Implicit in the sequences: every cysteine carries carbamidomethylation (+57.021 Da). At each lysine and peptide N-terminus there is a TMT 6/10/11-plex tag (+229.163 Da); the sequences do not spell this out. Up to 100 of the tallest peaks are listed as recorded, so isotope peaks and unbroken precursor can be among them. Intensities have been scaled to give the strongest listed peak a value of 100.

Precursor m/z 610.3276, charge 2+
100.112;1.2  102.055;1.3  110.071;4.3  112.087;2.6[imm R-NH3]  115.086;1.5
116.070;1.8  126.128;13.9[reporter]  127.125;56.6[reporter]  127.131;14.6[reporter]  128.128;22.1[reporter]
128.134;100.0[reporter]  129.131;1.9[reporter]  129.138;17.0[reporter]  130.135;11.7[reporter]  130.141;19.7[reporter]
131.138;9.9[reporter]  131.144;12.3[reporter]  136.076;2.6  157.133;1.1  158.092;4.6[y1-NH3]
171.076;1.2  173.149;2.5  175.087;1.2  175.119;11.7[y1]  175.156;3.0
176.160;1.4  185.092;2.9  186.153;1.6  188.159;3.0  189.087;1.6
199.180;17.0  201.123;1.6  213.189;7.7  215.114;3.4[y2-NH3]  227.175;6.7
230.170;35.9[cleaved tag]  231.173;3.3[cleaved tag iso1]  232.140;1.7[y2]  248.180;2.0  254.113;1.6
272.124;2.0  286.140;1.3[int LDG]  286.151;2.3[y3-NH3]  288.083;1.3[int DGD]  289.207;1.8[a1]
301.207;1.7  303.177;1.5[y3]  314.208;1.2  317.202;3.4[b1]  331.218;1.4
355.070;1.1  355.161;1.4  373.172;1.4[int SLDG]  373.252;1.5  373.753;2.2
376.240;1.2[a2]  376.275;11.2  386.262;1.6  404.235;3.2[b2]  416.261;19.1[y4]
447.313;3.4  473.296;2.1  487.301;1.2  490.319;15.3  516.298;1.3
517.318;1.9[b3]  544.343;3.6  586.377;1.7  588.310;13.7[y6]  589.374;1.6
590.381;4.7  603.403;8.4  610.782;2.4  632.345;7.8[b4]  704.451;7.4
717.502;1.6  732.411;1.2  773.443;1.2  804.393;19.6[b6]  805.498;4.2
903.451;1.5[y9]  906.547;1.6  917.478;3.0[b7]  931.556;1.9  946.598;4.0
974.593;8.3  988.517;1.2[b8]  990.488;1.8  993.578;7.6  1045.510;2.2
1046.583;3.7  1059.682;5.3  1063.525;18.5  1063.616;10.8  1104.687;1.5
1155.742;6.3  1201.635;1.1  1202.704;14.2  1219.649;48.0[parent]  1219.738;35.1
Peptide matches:
  SSLDGDLAGR	99%
PTMs: only the fixed ones | Monoisotopic mass: 1218.6407 Da | Mass error: -0.1 ppm | Backbone bonds with an ion: 8 of 9 | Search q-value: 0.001 | Residues the ladder does not order: G5-D6

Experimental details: The analysed material came from Homo sapiens. Sample details: material: esophageal biopsy; multiplexed: Barrett's esophagus, paired adjacent normal and non-Barrett's control biopsies. The protein sample was treated with trypsin for digestion. Instrument for these spectra: Q Exactive HF-X. The peak lists were processed by MaxQuant, which moves fragments of known charge to their 1+ m/z.